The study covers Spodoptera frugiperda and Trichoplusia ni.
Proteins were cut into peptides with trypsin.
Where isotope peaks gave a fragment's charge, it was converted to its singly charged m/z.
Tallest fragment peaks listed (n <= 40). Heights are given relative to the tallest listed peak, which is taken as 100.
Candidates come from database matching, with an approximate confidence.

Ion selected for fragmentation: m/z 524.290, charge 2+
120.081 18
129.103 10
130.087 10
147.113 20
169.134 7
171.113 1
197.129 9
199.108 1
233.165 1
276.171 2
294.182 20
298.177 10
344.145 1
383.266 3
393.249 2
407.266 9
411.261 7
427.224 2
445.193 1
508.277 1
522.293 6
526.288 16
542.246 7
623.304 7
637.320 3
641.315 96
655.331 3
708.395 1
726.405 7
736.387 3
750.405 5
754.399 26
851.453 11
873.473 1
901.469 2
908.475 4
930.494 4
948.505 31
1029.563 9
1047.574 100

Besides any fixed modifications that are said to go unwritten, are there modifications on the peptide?
No modifications to list.

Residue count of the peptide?
Its length is 9 residues.

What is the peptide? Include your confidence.
SIPVEDLFK (prob. 99%)

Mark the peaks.
147.11: y1 | 294.18: y2 | 407.27: y3 | 522.29: y4 | 750.41: y6 | 298.18: b3 | 526.29: b5 | 641.32: b6 | 754.40: b7 | 901.47: b8 | 129.10: y1-H2O | 130.09: y1-NH3 | 276.17: y2-H2O | 508.28: b5-H2O | 623.30: b6-H2O | 736.39: b7-H2O | 726.41: a7 | 873.47: a8 | 1047.57: precursor | 169.13: internal-PV-CO | 197.13: internal-PV | 344.15: internal-VED | 120.08: Imm-F